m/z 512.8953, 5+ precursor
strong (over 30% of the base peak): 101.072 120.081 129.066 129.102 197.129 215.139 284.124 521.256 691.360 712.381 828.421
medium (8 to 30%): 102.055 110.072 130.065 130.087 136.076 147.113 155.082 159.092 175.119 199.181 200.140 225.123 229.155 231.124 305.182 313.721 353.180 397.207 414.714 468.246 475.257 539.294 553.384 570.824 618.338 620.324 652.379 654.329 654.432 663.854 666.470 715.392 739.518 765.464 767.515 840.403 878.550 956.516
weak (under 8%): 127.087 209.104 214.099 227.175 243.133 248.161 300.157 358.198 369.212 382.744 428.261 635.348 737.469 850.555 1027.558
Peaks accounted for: imm Q at 101.072, a1 at 102.055, imm H at 110.072, int(PG-CO) at 127.087, y1-H2O at 129.102, y1-NH3 at 130.087, y1 at 147.113, int(PG) at 155.082, int(LL-CO) at 199.181, int(AK) at 200.140, y4-NH3²⁺ at 209.104, a2 at 215.139, b2-H2O at 225.123, int(LL) at 227.175, b2 at 243.133, y2 at 248.161, int(PGE) at 284.124, int(GEL) at 300.157, y3 at 305.182, b3-H2O at 353.180, int(LPGE) at 397.207, y8²⁺ at 414.714, int(TAVR) at 428.261, int(PGELA) at 468.246, y14³⁺ at 475.257, y5 at 521.256, y11²⁺ at 570.824, y6 at 620.324, y12²⁺ at 635.348, y13²⁺ at 663.854, y7 at 691.360, y14²⁺ at 712.381, y8 at 828.421, y9 at 956.516, y10 at 1027.558
ID: EIQTAVRLLLPGELAKHAVSEGTK 0.99
Elemental formula: C113H194N32O35; Monoisotopic mass: 2559.4384 Da; Error: +0.7 ppm; Backbone bonds with an ion: 14 of 23

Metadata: Derived from Homo sapiens. Digestion protease: trypsin. Ions fragmented via HCD.